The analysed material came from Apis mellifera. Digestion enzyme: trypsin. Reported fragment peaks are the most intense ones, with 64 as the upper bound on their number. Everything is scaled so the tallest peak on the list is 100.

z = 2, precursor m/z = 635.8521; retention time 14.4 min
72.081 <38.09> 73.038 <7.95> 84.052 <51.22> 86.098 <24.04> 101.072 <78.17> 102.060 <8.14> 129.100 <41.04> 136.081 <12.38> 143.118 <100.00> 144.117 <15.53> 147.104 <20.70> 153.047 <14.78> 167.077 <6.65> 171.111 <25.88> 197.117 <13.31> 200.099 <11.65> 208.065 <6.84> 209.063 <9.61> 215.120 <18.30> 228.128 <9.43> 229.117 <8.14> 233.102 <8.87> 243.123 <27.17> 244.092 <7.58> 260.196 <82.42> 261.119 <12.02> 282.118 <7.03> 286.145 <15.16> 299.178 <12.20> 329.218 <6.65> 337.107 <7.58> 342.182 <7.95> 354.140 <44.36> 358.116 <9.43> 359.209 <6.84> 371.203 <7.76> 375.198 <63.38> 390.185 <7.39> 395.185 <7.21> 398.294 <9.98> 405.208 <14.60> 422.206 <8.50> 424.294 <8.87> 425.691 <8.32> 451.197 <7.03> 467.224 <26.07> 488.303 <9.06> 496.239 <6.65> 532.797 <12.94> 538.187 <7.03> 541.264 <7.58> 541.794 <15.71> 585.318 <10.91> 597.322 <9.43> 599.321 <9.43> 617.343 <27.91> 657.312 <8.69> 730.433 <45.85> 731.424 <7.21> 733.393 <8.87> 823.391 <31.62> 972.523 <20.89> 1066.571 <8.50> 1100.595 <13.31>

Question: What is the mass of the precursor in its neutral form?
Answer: Applying (m/z − 1.00728) × 2 yields 1269.690 Da.

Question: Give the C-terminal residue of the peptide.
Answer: K, lysine.

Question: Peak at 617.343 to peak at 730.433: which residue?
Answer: The residue mass of leucine or isoleucine (L/I) is 113.084, which matches the gap of 113.090.

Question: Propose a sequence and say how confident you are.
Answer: {"AVQNQLEIDIK": "99%"}

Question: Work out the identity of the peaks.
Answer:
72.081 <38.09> [immonium V] 73.038 <7.95> [unknown] 84.052 <51.22> [unknown] 86.098 <24.04> [immonium L/I] 101.072 <78.17> [immonium Q] 102.060 <8.14> [unknown] 129.100 <41.04> [y1-18] 136.081 <12.38> [unknown] 143.118 <100.00> [a2] 144.117 <15.53> [unknown] 147.104 <20.70> [unknown] 153.047 <14.78> [unknown] 167.077 <6.65> [unknown] 171.111 <25.88> [b2] 197.117 <13.31> [unknown] 200.099 <11.65> [unknown] 208.065 <6.84> [unknown] 209.063 <9.61> [unknown] 215.120 <18.30> [unknown] 228.128 <9.43> [unknown] 229.117 <8.14> [unknown] 233.102 <8.87> [unknown] 243.123 <27.17> [unknown] 244.092 <7.58> [unknown] 260.196 <82.42> [y2] 261.119 <12.02> [unknown] 282.118 <7.03> [unknown] 286.145 <15.16> [unknown] 299.178 <12.20> [b3] 329.218 <6.65> [unknown] 337.107 <7.58> [unknown] 342.182 <7.95> [unknown] 354.140 <44.36> [unknown] 358.116 <9.43> [unknown] 359.209 <6.84> [unknown] 371.203 <7.76> [unknown] 375.198 <63.38> [unknown] 390.185 <7.39> [unknown] 395.185 <7.21> [unknown] 398.294 <9.98> [unknown] 405.208 <14.60> [unknown] 422.206 <8.50> [unknown] 424.294 <8.87> [unknown] 425.691 <8.32> [unknown] 451.197 <7.03> [unknown] 467.224 <26.07> [unknown] 488.303 <9.06> [y4] 496.239 <6.65> [unknown] 532.797 <12.94> [unknown] 538.187 <7.03> [unknown] 541.264 <7.58> [b5] 541.794 <15.71> [y9-18^2+] 585.318 <10.91> [unknown] 597.322 <9.43> [unknown] 599.321 <9.43> [y5-18] 617.343 <27.91> [y5] 657.312 <8.69> [unknown] 730.433 <45.85> [y6] 731.424 <7.21> [y6 iso1] 733.393 <8.87> [unknown] 823.391 <31.62> [unknown] 972.523 <20.89> [y8] 1066.571 <8.50> [unknown] 1100.595 <13.31> [y9]

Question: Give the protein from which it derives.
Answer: Tektin (411725, A0A7M7R7A9), residues 272 to 282.